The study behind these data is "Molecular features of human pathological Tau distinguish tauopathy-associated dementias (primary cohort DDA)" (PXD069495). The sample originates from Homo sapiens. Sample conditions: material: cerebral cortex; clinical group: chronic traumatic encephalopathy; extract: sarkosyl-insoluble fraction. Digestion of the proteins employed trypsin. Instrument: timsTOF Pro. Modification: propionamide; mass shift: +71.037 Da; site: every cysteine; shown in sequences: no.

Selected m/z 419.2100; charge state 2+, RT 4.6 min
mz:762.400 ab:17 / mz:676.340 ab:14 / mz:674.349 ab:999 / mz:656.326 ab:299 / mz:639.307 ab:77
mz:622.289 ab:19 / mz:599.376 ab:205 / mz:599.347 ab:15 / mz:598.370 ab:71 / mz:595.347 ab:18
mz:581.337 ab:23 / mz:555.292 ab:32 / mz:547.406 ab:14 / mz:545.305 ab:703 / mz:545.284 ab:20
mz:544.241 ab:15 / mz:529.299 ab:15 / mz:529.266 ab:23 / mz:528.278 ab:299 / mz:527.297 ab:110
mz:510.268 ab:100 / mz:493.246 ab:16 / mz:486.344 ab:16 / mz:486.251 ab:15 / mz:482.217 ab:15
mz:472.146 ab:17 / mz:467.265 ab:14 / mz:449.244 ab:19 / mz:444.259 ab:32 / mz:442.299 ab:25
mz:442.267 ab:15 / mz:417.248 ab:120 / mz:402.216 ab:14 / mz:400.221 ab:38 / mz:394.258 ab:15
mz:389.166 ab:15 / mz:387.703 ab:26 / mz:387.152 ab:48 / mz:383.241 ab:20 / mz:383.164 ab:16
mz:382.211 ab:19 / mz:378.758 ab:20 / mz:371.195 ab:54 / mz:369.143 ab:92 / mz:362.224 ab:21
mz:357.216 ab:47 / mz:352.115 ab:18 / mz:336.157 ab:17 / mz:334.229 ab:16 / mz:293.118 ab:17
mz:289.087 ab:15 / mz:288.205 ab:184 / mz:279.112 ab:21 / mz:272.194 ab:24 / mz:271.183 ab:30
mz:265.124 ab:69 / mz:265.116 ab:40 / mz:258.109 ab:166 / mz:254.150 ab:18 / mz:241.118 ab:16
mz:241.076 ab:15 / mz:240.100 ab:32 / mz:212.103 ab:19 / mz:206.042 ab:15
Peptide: YEAGEIR 80%
Identified fragments:
mz:762.400 ab:17 = ? / mz:676.340 ab:14 = ? / mz:674.349 ab:999 = y6 / mz:656.326 ab:299 = ? / mz:639.307 ab:77 = ?
mz:622.289 ab:19 = ? / mz:599.376 ab:205 = ? / mz:599.347 ab:15 = ? / mz:598.370 ab:71 = ? / mz:595.347 ab:18 = ?
mz:581.337 ab:23 = ? / mz:555.292 ab:32 = ? / mz:547.406 ab:14 = ? / mz:545.305 ab:703 = y5 / mz:545.284 ab:20 = ?
mz:544.241 ab:15 = ? / mz:529.299 ab:15 = ? / mz:529.266 ab:23 = ? / mz:528.278 ab:299 = y5-NH3 / mz:527.297 ab:110 = y5-H2O
mz:510.268 ab:100 = ? / mz:493.246 ab:16 = ? / mz:486.344 ab:16 = ? / mz:486.251 ab:15 = ? / mz:482.217 ab:15 = ?
mz:472.146 ab:17 = ? / mz:467.265 ab:14 = ? / mz:449.244 ab:19 = ? / mz:444.259 ab:32 = ? / mz:442.299 ab:25 = ?
mz:442.267 ab:15 = ? / mz:417.248 ab:120 = y3 / mz:402.216 ab:14 = ? / mz:400.221 ab:38 = y3-NH3 / mz:394.258 ab:15 = ?
mz:389.166 ab:15 = ? / mz:387.703 ab:26 = ? / mz:387.152 ab:48 = internal-EAGE / mz:383.241 ab:20 = ? / mz:383.164 ab:16 = ?
mz:382.211 ab:19 = ? / mz:378.758 ab:20 = ? / mz:371.195 ab:54 = internal-AGEI / mz:369.143 ab:92 = ? / mz:362.224 ab:21 = ?
mz:357.216 ab:47 = ? / mz:352.115 ab:18 = ? / mz:336.157 ab:17 = a3 / mz:334.229 ab:16 = ? / mz:293.118 ab:17 = b2
mz:289.087 ab:15 = ? / mz:288.205 ab:184 = y2 / mz:279.112 ab:21 = ? / mz:272.194 ab:24 = ? / mz:271.183 ab:30 = ?
mz:265.124 ab:69 = ? / mz:265.116 ab:40 = a2 / mz:258.109 ab:166 = internal-EAG / mz:254.150 ab:18 = ? / mz:241.118 ab:16 = ?
mz:241.076 ab:15 = ? / mz:240.100 ab:32 = internal-EAG-H2O / mz:212.103 ab:19 = ? / mz:206.042 ab:15 = ?